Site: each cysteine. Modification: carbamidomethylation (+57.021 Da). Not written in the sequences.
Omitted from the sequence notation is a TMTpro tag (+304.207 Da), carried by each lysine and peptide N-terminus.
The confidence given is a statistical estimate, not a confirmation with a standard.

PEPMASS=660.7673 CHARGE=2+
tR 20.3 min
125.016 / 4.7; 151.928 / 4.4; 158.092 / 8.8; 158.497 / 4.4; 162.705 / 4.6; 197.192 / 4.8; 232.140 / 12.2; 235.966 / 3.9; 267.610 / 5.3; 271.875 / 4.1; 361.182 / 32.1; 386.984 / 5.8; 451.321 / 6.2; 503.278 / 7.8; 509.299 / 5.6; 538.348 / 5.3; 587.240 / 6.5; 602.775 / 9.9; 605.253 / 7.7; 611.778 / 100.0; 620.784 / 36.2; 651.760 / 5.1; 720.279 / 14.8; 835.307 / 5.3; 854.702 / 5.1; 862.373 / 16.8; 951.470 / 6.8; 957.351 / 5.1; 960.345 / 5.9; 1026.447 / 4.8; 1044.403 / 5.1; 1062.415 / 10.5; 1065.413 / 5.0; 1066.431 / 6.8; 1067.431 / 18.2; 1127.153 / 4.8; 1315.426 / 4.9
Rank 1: T(+79.97)DDEDEGR
Confidence: firm
Alternative assignments: none found
Mods: phosphorylation on T1 | Formula: C42[13C]7H79N12[15N]2O26P | Monoisotopic mass: 1319.5203 Da | Mass error: -0.2 ppm | Share of listed intensity explained: 55% | Cleavages seen: 5 of 7 | From protein: FERM, ARHGEF and pleckstrin domain-containing protein 1 (FARP1, Q9Y4F1) | Position in protein: 525-532 | Protein's organism: Homo sapiens | Order not fixed by the main ion series: E4-D5, G7-R8
Labelled peaks: 232.140: y2, 361.182: y3, 605.253: y5, 720.279: y6, 835.307: y7, 960.345: b5, 158.092: y1-NH3, 587.240: y5-H2O, 503.278: b2-H3PO4, 862.373: b5-H3PO4, 611.778: parent-H3PO4 2+, 651.760: parent-H2O 2+

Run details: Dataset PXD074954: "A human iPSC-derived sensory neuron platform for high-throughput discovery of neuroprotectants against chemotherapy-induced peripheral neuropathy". Sample organism: Homo sapiens. The study builds a human iPSC-derived sensory neuron model of paclitaxel-induced axon degeneration and screens kinase inhibitors for neuroprotection, identifying STE20 kinases (MAP4K4, MINK1, TNIK) as targets. This dataset holds the 24 high-pH reversed-phase fractions of one TMTpro 18plex phosphoproteome multiplex, in which the compared conditions are mixed within each run. SDS lysis, reduction/alkylation, methanol/chloroform precipitation, Lys-C/trypsin digestion, Fe-NTA phosphopeptide enrichment, TMTpro 18plex labelling, high-pH reversed-phase fractionation into 24 fractions, LC-MS/MS on Orbitrap Ascend. The sample: run type: fraction series; extract: Fe-NTA phosphopeptide enrichment; fraction: 2. The peptides result from digestion with trypsin. The fragmentation method was HCD, and the measurements were made on Orbitrap Ascend.